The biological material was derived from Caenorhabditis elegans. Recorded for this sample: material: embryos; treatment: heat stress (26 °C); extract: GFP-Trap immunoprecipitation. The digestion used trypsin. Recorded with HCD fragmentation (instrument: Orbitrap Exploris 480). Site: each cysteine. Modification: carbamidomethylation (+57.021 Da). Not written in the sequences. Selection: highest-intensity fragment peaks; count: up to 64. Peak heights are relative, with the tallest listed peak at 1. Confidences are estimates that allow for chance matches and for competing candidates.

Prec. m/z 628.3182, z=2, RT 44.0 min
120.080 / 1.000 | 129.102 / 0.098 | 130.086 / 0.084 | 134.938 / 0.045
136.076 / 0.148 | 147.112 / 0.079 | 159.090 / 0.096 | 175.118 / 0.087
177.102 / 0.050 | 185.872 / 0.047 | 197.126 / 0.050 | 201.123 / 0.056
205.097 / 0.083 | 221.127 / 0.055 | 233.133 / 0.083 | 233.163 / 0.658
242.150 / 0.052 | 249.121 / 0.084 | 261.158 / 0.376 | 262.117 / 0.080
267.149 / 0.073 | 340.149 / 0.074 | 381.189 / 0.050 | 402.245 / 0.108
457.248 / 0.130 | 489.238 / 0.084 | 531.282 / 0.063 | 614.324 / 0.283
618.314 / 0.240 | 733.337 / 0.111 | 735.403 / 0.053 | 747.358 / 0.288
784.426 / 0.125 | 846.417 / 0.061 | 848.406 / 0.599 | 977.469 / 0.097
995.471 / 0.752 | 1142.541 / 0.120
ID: LFFTESELNR
Assignment confidence: 99%
Runners-up: none
Modified residues: none; Calculated monoisotopic mass: 1254.6245 Da; Share of listed intensity explained: 70%; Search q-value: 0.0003; Observed mass: 1254.622 Da; Order taken from the database: L8-N9
Ion assignments:
120.080 / 1.000 <immonium F> | 129.102 / 0.098 <?> | 130.086 / 0.084 <?> | 134.938 / 0.045 <?>
136.076 / 0.148 <?> | 147.112 / 0.079 <?> | 159.090 / 0.096 <?> | 175.118 / 0.087 <y1>
177.102 / 0.050 <?> | 185.872 / 0.047 <?> | 197.126 / 0.050 <?> | 201.123 / 0.056 <?>
205.097 / 0.083 <?> | 221.127 / 0.055 <FT-CO internal> | 233.133 / 0.083 <?> | 233.163 / 0.658 <a2>
242.150 / 0.052 <?> | 249.121 / 0.084 <FT internal> | 261.158 / 0.376 <b2> | 262.117 / 0.080 <?>
267.149 / 0.073 <?> | 340.149 / 0.074 <?> | 381.189 / 0.050 <?> | 402.245 / 0.108 <y3>
457.248 / 0.130 <?> | 489.238 / 0.084 <y8-H2O++> | 531.282 / 0.063 <y4> | 614.324 / 0.283 <?>
618.314 / 0.240 <y5> | 733.337 / 0.111 <?> | 735.403 / 0.053 <?> | 747.358 / 0.288 <y6>
784.426 / 0.125 <?> | 846.417 / 0.061 <?> | 848.406 / 0.599 <y7> | 977.469 / 0.097 <y8-H2O>
995.471 / 0.752 <y8> | 1142.541 / 0.120 <y9>